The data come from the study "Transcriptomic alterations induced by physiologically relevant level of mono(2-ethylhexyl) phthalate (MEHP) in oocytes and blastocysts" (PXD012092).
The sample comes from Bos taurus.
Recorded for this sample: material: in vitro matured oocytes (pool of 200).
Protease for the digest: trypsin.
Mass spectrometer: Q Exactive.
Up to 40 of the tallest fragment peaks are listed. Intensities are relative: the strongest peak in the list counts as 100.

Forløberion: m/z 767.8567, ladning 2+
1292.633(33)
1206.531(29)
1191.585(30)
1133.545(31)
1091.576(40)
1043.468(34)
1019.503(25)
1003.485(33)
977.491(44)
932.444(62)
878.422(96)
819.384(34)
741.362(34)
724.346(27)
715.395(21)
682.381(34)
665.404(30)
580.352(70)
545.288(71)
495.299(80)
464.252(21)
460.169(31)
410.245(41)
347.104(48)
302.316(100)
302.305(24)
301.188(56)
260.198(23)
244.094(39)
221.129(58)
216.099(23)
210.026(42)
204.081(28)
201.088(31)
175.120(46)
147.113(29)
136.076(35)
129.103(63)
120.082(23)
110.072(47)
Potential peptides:
1. AEETTAGC[Carbamidomethyl]GLPC[Carbamidomethyl]LR: 0.90
Molecular formula: C61H103N19O23S2; Mass error: +4.7 ppm; Backbone bonds with an ion: 6 of 13
Peak annotations:
175.120,y1+
201.088,b2+
545.288,y4+
715.395,y6+
932.444,y8+
1003.485,y9+